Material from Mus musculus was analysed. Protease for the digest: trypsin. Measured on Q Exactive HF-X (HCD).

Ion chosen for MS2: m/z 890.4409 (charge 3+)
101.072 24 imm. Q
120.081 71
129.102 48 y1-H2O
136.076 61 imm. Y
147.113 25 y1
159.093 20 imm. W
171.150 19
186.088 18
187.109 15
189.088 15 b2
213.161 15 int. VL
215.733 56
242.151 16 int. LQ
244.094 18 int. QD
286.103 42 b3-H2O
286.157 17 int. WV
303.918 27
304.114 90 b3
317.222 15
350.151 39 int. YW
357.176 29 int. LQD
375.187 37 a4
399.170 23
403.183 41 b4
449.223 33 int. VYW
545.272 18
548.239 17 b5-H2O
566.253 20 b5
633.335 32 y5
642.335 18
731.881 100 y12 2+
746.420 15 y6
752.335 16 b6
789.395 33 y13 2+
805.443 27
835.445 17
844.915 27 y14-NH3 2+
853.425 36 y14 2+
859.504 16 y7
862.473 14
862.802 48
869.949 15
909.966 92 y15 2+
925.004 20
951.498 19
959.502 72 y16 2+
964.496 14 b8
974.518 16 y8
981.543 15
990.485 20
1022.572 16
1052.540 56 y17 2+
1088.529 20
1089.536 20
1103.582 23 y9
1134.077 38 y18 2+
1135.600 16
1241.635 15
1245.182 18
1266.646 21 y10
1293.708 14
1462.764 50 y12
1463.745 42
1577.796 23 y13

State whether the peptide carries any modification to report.
No, none to report.

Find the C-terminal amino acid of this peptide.
Lysine, i.e. K.

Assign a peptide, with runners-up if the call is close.
TSDVYWVLQDPVYEDLLSENRK - very high, 99%

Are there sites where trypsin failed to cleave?
1 found, after R21.